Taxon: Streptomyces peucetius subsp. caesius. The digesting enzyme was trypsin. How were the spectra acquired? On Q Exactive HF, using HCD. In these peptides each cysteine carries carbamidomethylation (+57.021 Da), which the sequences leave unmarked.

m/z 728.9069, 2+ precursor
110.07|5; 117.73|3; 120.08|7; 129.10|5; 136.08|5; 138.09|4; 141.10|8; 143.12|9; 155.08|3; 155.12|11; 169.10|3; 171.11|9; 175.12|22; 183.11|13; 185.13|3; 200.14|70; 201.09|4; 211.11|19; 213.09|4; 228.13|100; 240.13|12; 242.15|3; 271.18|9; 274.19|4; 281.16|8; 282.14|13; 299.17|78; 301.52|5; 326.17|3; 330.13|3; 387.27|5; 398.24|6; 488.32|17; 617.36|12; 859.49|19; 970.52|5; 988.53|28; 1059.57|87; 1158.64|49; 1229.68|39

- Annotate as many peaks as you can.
  228.13 b2, 1059.57 y9, 299.17 b3, 200.14 a2, 1158.64 y10, 1229.68 y11, 988.53 y8, 175.12 y1, 859.49 y7, 211.11 b2-NH3, 488.32 y4, 282.14 b3-NH3, 617.36 y5, 271.18 a3, 171.11 internal AV, 143.12 internal AV-CO, 281.16 b3-H2O, 398.24 b4, 970.52 y8-H2O, 387.27 y3, 274.19 y2, 201.09 internal AE, 185.13 internal LA, 242.15 internal AVA, 330.13 internal AEE

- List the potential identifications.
  1. NLAVAEELETLVR (prob. 99%)

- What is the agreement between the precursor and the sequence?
  By calculation the m/z is 728.9039, which means an error of +4.1 ppm.